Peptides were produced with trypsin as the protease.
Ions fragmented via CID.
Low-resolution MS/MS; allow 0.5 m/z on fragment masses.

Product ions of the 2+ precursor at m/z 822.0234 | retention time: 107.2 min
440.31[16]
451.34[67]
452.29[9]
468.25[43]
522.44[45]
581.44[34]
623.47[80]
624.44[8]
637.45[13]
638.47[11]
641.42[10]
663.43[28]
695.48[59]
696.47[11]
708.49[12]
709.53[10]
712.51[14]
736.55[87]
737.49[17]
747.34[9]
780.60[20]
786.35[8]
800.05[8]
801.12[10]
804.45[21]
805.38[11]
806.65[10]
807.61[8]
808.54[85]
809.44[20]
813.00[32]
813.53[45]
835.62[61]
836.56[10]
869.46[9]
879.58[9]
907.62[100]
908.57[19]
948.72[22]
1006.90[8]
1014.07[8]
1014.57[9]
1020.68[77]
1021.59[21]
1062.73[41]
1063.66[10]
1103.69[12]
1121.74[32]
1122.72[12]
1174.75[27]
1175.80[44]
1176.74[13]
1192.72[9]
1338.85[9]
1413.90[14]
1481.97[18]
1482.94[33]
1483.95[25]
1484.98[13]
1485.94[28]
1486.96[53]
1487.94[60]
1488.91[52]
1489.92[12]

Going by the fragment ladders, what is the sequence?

Precursor: m/z 822.0234; charge: 2+; neutral mass: 1642.032 Da.

Take water plus a proton (19.018) as the start and read the y series from the C-terminus:
y1 451.34: +432.32 = K(+304.21)
y2 522.44: +71.10 = A
y3 623.47: +101.03 = T
y4 736.55: +113.08 = L/I
y5 835.62: +99.07 = V
y6 948.72: +113.10 = L/I
y7 1062.73: +114.01 = N
y8 1175.80: +113.07 = L/I
Step from the final y ion to the whole peptide (MH+): 467.24 = Y with the terminal +304.21

Reading the b ions from the N-terminus, with a proton (1.007) as the start:
b1 468.25: +467.24 = Y with the terminal +304.21
b2 581.44: +113.19 = L/I
b3 695.48: +114.04 = N
b4 808.54: +113.06 = L/I
b5 907.62: +99.08 = V
b6 1020.68: +113.06 = L/I
b7 1121.74: +101.06 = T
b8 1192.72: +70.98 = A
From the last b ion up to MH+ less water: 432.31 = K(+304.21)

With a calculated mass of 1642.031 Da, [+304.2071]-YLNIVLTAK[+304.2071] is the matched peptide. The mass differences alone cannot distinguish L from I.

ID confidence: 0.99
Peak assignments:
440.31: a1
451.34: y1
452.29: y1 iso1
468.25: b1
522.44: y2
581.44: b2
623.47: y3
624.44: y3 iso1
695.48: b3
696.47: b3 iso1
736.55: y4
737.49: y4 iso1
808.54: b4
809.44: b4 iso1
813.00: precursor-H2O^2
835.62: y5
836.56: y5 iso1
879.58: a5
907.62: b5
908.57: b5 iso1
948.72: y6
1020.68: b6
1021.59: b6 iso1
1062.73: y7
1063.66: y7 iso1
1103.69: b7-H2O
1121.74: b7
1122.72: b7 iso1
1174.75: b8-H2O
1175.80: y8
1176.74: y8 iso1
1192.72: b8